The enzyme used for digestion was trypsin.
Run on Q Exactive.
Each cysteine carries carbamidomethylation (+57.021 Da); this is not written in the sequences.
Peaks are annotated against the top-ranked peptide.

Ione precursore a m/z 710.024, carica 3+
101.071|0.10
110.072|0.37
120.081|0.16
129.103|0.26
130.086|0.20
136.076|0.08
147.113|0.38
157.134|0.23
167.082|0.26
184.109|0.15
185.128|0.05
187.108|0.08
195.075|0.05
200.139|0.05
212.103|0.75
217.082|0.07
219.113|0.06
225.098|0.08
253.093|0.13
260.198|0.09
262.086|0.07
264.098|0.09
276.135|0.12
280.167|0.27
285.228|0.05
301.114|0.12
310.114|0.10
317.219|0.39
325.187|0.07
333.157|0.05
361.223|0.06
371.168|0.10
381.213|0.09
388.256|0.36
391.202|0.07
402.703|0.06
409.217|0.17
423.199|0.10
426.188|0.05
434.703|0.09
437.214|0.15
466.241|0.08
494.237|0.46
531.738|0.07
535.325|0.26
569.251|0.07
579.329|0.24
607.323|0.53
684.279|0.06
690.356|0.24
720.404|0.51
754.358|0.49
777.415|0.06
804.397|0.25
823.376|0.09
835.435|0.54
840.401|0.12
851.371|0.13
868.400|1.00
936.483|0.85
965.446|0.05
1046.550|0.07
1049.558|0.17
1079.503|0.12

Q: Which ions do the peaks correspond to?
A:
y1+ +K: 147.113
y2+ +L: 260.198
y3+ +G: 317.219
y4+ +A: 388.256
y5+ +F: 535.325
y7+ +GQ: 720.404
y8+ +D: 835.435
y9+ +T: 936.483
y10+ +I: 1049.558
b2+ +AI: 185.128
b4+ +DH: 437.214
b4++: 219.113
b5+ +G: 494.237
b6+ +I: 607.323
b7+ +M(ox): 754.358
b8+ +N: 868.400
b8++: 434.703
b9+ +P: 965.446
b10+ +N: 1079.503
y1-H2O+: 129.103
y1-NH3+: 130.086
y8-H2O++: 409.217
b7-CH4SO+: 690.356
b8-CH4SO+: 804.397
b8-NH3+: 851.371
b8-NH3++: 426.188
b10-NH3++: 531.738
a2+: 157.134
a5+: 466.241
a6+: 579.329
a8+: 840.401
NP-CO internal: 184.109
NP internal: 212.103
TD internal: 217.082
DH-CO internal: 225.098
DH internal: 253.093
M(ox)N internal: 262.086
QF internal: 276.135
DGQ internal: 301.114
DHG internal: 310.114
PNI internal: 325.187
GQF internal: 333.157
IDHG internal: 423.199
immonium Q: 101.071
immonium H: 110.072
immonium F: 120.081

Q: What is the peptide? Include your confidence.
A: AIDHGIM(ox)NPNITDGQFAGLK
Match confidence: confident, 99%

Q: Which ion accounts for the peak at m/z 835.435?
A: It is y8+ at m/z 835.435: the last 8 residues (DGQFAGLK), charge 1+.